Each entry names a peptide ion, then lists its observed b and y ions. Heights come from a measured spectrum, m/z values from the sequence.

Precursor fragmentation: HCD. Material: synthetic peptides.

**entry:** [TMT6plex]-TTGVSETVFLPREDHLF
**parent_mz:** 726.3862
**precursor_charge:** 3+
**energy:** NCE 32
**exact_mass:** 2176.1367
Mass  Intensity  Ion
166.086  40  y1
279.170  110  y2
331.218  20  b1
416.229  20  y3
457.230  50  y7²⁺
489.287  60  b3
513.772  20  y8²⁺
587.306  50  y9²⁺
588.355  210  b4
636.840  10  y10²⁺
675.387  130  b5
687.364  30  y11²⁺
759.430  40  b12²⁺
804.430  190  b6
823.951  40  b13²⁺
881.465  1000  b14²⁺
905.478  220  b7
913.453  320  y7
949.994  720  b15²⁺
1004.546  130  b8
1026.537  100  y8
1151.615  70  b9
1173.605  220  y9
1272.674  40  y10

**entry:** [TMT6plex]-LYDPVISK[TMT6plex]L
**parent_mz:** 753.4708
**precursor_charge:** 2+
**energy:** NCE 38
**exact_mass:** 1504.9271
Mass  Intensity  Ion
343.254  320  b1
489.360  90  y2
506.318  150  b2
576.392  240  y3
621.345  1000  b3
687.924  50  b8²⁺
689.476  150  y4
718.397  30  b4
788.544  30  y5
817.466  90  b5
885.597  590  y6
930.550  60  b6
1000.624  70  y7
1017.582  20  b7
1163.687  70  y8

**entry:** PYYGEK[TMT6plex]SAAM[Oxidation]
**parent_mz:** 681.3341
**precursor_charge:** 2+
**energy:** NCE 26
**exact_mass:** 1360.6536
Mass  Intensity  Ion
166.053  350  y1
237.090  460  y2
261.123  960  b2
308.127  110  y3
395.159  130  y4
424.187  410  b3
469.744  70  y7²⁺
481.208  70  b4
484.258  260  b6²⁺
527.774  170  b7²⁺
551.276  580  y8²⁺
563.293  460  b8²⁺
598.811  930  b9²⁺
610.251  150  b5
632.808  250  y9²⁺
752.417  310  y5
881.460  160  y6
938.481  1000  y7
967.509  310  b6
1054.541  190  b7
1101.545  970  y8
1125.578  300  b8
1196.615  200  b9
1264.608  150  y9

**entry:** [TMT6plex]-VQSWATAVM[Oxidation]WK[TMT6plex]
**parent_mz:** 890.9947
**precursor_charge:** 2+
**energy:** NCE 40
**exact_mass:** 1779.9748
Mass  Intensity  Ion
329.239  1000  b1
376.276  760  y1
457.297  870  b2
544.329  750  b3
562.355  630  y2
709.390  50  y3
730.409  560  b4
801.446  670  b5
808.459  30  y4
902.493  690  b6
973.530  690  b7
1051.581  30  y7
1072.599  460  b8

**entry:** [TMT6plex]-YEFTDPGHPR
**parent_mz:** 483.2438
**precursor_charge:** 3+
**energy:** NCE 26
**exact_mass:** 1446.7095
Mass  Intensity  Ion
175.119  100  y1
205.119  70  y3²⁺
233.630  30  y4²⁺
272.172  150  y2
282.156  1000  y5²⁺
339.670  50  y6²⁺
393.234  50  b1
409.231  90  y3
466.252  170  y4
522.276  320  b2
563.305  630  y5
669.345  230  b3
678.332  70  y6
770.392  80  b4
779.379  20  y7
885.419  550  b5
1039.493  50  b7

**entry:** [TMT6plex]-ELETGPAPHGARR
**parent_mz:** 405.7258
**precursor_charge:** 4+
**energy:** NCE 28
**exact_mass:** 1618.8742
Mass  Intensity  Ion
175.119  70  y1
231.802  10  y6³⁺
287.832  290  y8³⁺
298.672  50  y5²⁺
306.839  80  y9³⁺
331.220  20  y2
340.521  10  y10³⁺
347.199  540  y6²⁺
359.213  230  b1
382.717  250  y7²⁺
431.244  1000  y8²⁺
459.279  30  y4
459.754  660  y9²⁺
472.297  540  b2
510.278  460  y10²⁺
574.800  20  y11²⁺
601.339  360  b3
693.390  20  y6
702.387  40  b4
723.389  10  b12²⁺
759.409  50  b5

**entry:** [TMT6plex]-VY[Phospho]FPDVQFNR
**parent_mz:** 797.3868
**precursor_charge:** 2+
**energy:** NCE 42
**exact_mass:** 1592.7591
Mass  Intensity  Ion
175.119  440  y1
289.162  120  y2
329.239  560  b1
436.230  160  y3
564.289  140  y4
572.268  400  b2
663.357  1000  y5
719.337  440  b3
778.384  50  y6
816.389  30  b4
875.437  200  y7
931.416  570  b5
1022.505  90  y8
1030.485  110  b6
1265.535  30  y9
1419.655  50  b9

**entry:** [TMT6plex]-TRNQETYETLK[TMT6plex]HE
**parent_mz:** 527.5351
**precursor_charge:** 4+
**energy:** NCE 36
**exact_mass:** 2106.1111
Mass  Intensity  Ion
148.060  20  y1
285.119  260  y2
301.185  20  b3²⁺
321.692  40  y3²⁺
378.234  30  y4²⁺
428.758  50  y5²⁺
429.735  50  b5²⁺
480.259  80  b6²⁺
493.279  20  y6²⁺
561.791  120  b7²⁺
574.811  20  y7²⁺
601.362  10  b3
608.340  1000  b11³⁺
625.335  40  y8²⁺
626.312  250  b8²⁺
642.377  100  y3
654.027  30  b12³⁺
676.836  180  b9²⁺
689.856  10  y9²⁺
733.378  60  b10²⁺

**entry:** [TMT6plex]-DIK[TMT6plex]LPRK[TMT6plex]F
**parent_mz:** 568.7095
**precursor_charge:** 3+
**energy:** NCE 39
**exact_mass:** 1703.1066
Mass  Intensity  Ion
166.086  172  y1
345.197  1000  b1
388.753  155  y4²⁺
408.273  190  b3²⁺
445.295  52  y5²⁺
458.281  241  b2
464.815  207  b4²⁺
513.342  34  b5²⁺
523.344  259  y2
591.392  138  b6²⁺
623.924  52  y6²⁺
679.445  34  y3
680.466  569  y7²⁺
776.498  259  y4
815.539  121  b3
889.582  52  y5
928.623  69  b4

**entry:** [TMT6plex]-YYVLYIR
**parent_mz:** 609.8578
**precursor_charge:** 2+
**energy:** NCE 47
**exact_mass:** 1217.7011
Mass  Intensity  Ion
175.119  970  y1
288.203  120  y2
393.234  690  b1
451.266  100  y3
556.297  1000  b2
564.350  80  y4
655.365  890  b3
663.419  50  y5
768.449  300  b4
826.482  70  y6
931.513  20  b5

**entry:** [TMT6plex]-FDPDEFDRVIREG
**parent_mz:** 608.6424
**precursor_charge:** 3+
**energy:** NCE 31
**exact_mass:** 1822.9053
Mass  Intensity  Ion
365.222  200  y6²⁺
474.267  40  y4
492.266  600  b2
496.270  160  y8²⁺
560.791  520  y9²⁺
573.336  60  y5
666.831  1000  y11²⁺
675.830  20  b9²⁺
704.345  280  b4
732.372  40  b10²⁺
833.388  100  b5
1095.483  40  b7

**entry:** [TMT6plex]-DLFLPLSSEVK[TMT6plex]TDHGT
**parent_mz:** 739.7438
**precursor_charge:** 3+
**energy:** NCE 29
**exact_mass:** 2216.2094
Mass  Intensity  Ion
120.066  50  y1
314.146  310  y3
345.197  280  b1
429.173  90  y4
493.777  140  y7²⁺
530.221  190  y5
558.298  60  y8²⁺
601.814  100  y9²⁺
605.350  330  b3
645.330  150  y10²⁺
718.434  1000  b4
750.399  300  y12²⁺
844.505  300  b11²⁺
887.478  140  y6
895.029  100  b12²⁺
928.570  120  b6
952.543  630  b13²⁺
986.547  140  y7
1015.603  90  b7
1021.072  90  b14²⁺
1202.621  120  y9
1231.677  90  b9
1289.653  100  y10

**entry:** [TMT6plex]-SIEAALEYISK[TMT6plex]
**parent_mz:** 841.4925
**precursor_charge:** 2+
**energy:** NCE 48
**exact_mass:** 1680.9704
Mass  Intensity  Ion
317.202  1000  b1
376.276  230  y1
430.286  380  b2
463.308  360  y2
559.329  950  b3
576.392  110  y3
630.366  720  b4
683.395  30  y10²⁺
701.403  620  b5
739.455  80  y4
814.487  190  b6
868.498  30  y5
943.530  170  b7
981.582  20  y6
1052.619  10  y7
1106.593  20  b8
1123.656  10  y8